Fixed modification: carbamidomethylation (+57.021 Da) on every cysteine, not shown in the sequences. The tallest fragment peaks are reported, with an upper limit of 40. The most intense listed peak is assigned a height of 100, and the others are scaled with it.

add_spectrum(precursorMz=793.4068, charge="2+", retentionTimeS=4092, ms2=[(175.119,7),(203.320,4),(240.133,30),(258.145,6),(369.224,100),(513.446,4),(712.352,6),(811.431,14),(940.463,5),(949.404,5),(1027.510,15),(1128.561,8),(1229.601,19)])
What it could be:
#1 GTVVTTSEVEVDPPR (99%)
Mods: none; Monoisotopic mass: 1584.7995 Da; Error: -0.3 ppm; Explained intensity: 94%; Source protein: Plastid lipid-associated protein/fibrillin conserved domain-containing protein (CHLRE_03g197650v5, A0A2K3DYR0); Organism: Chlamydomonas reinhardtii
Peak annotations: 175.12 is y1; 369.22 is y3; 712.35 is y6; 811.43 is y7; 940.46 is y8; 1027.51 is y9; 1128.56 is y10; 1229.60 is y11; 258.15 is b3; 240.13 is b3-H2O

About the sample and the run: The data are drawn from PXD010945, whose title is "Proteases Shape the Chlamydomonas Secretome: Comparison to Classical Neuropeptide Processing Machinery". Species: Chlamydomonas reinhardtii. The sample: material: soluble secretome of mating gametes; extract: SDS-PAGE gel slice, tryptic digest. Peptides were generated by digestion with trypsin. Spectra from Orbitrap Fusion.